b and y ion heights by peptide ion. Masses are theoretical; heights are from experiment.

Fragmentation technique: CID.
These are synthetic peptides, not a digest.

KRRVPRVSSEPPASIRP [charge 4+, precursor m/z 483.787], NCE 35
143.1053 1 b2(2+)
180.7958 1 b4(3+)
193.1315 1 y3(2+)
213.1467 1 b5(3+)
221.1559 1 b3(2+)
236.6475 1 y4(2+)
265.1804 1 b6(3+)
270.6901 1 b4(2+)
272.1661 1 y5(2+)
272.1717 1 y2
285.2033 1 b2
298.2032 1 b7(3+)
319.2165 1 b5(2+)
320.6925 7 y6(2+)
327.2139 1 b8(3+)
356.2246 3 b9(3+)
369.2189 31 y7(2+)
385.2558 3 y3
397.2670 1 b6(2+)
399.2388 54 b10(3+)
431.5897 100 b11(3+)
433.7402 1 y8(2+)
441.3045 1 b3
446.8012 2 b7(2+)
463.9406 19 b12(3+)
472.2878 18 y4
477.2562 2 y9(2+)
487.6197 1 b13(3+)
490.3172 1 b8(2+)
497.9474 1 y14(3+)
516.6304 3 b14(3+)
533.8333 3 b9(2+)
540.3729 1 b4
543.3250 14 y5
554.3250 1 b15(3+)
570.3064 1 y11(2+)
598.3546 19 b10(2+)
602.0148 1 y16(3+)
637.4257 1 b5
640.3777 23 y6
646.8809 10 b11(2+)
648.3569 2 y12(2+)
695.4073 1 b12(2+)
696.8834 1 y13(2+)
730.9258 2 b13(2+)
737.4304 11 y7
746.4175 1 y14(2+)
774.4419 1 b14(2+)
793.5267 1 b6
824.4681 1 y15(2+)
830.9839 1 b15(2+)
866.4730 1 y8
892.5952 1 b7
909.0345 1 b16(2+)
953.5051 1 y9
1040.5371 1 y10
1139.6055 1 y11

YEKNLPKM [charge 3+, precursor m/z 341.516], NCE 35
150.0583 4 y1
188.1067 8 y3(2+)
211.1077 2 b3(2+)
244.6487 4 y4(2+)
268.1292 2 b4(2+)
278.1533 7 y2
293.1132 12 b2
301.6702 11 y5(2+)
324.6712 44 b5(2+)
365.7177 15 y6(2+)
373.1976 1 b6(2+)
375.2061 100 y3
421.2082 24 b3
430.2390 23 y7(2+)
437.2451 11 b7(2+)
488.2901 3 y4
535.2511 13 b4
602.3331 1 y5
648.3351 3 b5
730.4280 1 y6
745.3879 1 b6

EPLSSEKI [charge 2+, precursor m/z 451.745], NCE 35
132.1019 12 y1
227.1026 1 b2
238.6394 1 y4(2+)
260.1969 45 y2
282.1554 1 y5(2+)
338.6974 54 y6(2+)
340.1867 2 b3
386.1978 2 b7(2+)
387.2238 2 y7(2+)
389.2395 31 y3
427.2187 1 b4
476.2715 69 y4
514.2507 1 b5
563.3035 100 y5
643.2933 1 b6
676.3876 14 y6
771.3883 3 b7
773.4404 1 y7

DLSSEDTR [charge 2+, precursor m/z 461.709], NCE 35
175.1190 18 y1
229.1183 37 b2
276.1666 13 y2
304.1377 3 y5(2+)
316.1503 15 b3
347.6537 8 y6(2+)
391.1936 11 y3
520.2361 10 y4
532.2249 4 b5
607.2682 25 y5
647.2519 7 b6
694.3002 100 y6
748.2996 2 b7
807.3843 2 y7

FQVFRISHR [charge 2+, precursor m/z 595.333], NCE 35
175.1190 23 y1
276.1343 23 b2
312.1779 7 y2
334.7012 3 y5(2+)
375.2027 24 b3
396.2318 1 b6(2+)
399.2099 10 y3
408.2354 11 y6(2+)
457.7696 4 y7(2+)
508.2773 12 b8(2+)
512.2939 21 y4
521.7989 15 y8(2+)
522.2711 15 b4
668.3951 3 y5
678.3722 13 b5
791.4563 6 b6
815.4635 4 y6
878.4883 11 b7
914.5319 5 y7
1015.5472 100 b8
1042.5905 4 y8